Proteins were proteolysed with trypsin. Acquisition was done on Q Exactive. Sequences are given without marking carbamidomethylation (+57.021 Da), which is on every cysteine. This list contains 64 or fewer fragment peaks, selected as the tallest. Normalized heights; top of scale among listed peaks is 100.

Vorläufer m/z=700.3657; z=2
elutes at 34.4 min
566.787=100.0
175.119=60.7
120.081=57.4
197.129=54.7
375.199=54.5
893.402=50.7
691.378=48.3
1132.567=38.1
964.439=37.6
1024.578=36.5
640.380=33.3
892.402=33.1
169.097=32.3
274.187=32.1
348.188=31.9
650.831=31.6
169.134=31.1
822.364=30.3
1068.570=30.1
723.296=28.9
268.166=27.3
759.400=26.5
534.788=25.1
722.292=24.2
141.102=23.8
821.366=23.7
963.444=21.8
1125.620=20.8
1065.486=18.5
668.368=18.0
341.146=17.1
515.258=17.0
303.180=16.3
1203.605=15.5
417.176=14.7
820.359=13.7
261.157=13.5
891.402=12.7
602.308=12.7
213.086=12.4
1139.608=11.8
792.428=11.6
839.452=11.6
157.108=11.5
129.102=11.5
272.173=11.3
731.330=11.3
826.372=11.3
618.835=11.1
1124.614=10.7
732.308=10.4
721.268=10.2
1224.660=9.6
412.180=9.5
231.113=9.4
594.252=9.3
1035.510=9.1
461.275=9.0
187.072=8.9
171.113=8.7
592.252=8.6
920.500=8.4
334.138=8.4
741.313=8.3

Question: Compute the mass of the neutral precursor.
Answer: 1398.717 Da. Working: subtract the proton mass 1.00728 from the m/z, then multiply by 2.

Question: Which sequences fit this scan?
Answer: {"VPAPDQAM[+15.9949]LISGGK": 0.99}

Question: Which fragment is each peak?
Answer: {"261.157": "y3+ +GGK", "348.188": "y4+ +S", "461.275": "y5+ +I", "792.428": "y8+ +AM[+15.9949]L", "1035.510": "y10+ +DQ", "1132.567": "y11+ +P", "566.787": "y11++", "1203.605": "y12+ +A", "602.308": "y12++", "650.831": "y13++ +P", "197.129": "b2+ +VP", "268.166": "b3+ +A", "826.372": "b8+", "129.102": "y1-H2O+", "1068.570": "y11-CH4SO+", "534.788": "y11-CH4SO++", "1139.608": "y12-CH4SO+", "618.835": "y13-CH4SO++", "169.134": "a2+", "668.368": "prec-CH4SO++", "341.146": "internal PDQ", "412.180": "internal APDQ"}
Probable second peptide in the scan: ADFTAAVEECQR, 2+, precursor 698.81. Ions: y1+ 175.119, b2+ 187.072, y2+ 303.180, b3+ 334.138, y4+ 592.252, y6+ 820.359, y7+ 891.402